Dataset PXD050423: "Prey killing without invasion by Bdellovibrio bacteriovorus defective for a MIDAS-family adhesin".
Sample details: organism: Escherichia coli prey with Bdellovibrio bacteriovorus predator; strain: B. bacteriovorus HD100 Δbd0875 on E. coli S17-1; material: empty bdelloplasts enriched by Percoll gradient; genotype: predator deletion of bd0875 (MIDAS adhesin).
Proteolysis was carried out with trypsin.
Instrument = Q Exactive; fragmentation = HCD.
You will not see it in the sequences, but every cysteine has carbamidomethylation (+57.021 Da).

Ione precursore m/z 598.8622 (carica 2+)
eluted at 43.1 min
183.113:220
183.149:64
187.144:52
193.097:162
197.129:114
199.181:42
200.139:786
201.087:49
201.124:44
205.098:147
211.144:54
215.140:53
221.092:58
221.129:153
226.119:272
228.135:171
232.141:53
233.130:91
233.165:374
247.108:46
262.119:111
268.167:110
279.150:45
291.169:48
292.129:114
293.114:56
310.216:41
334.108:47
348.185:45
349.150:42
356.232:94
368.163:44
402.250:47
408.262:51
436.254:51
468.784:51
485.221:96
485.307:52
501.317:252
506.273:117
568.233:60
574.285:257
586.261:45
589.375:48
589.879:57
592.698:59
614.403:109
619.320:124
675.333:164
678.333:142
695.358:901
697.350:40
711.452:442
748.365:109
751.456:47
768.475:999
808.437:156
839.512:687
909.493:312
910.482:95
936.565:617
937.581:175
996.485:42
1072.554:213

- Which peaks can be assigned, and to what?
  768.475 (y(7)), 839.512 (y(8)), 936.565 (y(9)), 711.452 (y(6)), 233.165 (a(2)), 226.119 (int(PAG)), 501.317 (y(4)), 268.167 (int(GPI)), 614.403 (y(5)), 356.232 (y(6)^2+), 436.254 (int(PAGPI)), 468.784 (y(9)^2+), 751.456 (y(7)-NH3), 402.250 (y(3)), 310.216 (int(PIV))

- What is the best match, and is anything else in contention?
  FIPAGPIVQVR (very high)

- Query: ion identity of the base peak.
  m/z 768.475 is identified as y(7), representing the last 7 residues (GPIVQVR), charge 1+.

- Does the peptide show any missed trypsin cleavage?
  It has none.

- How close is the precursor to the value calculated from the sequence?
  Error in ppm: +1.8 (calculated m/z 598.8611).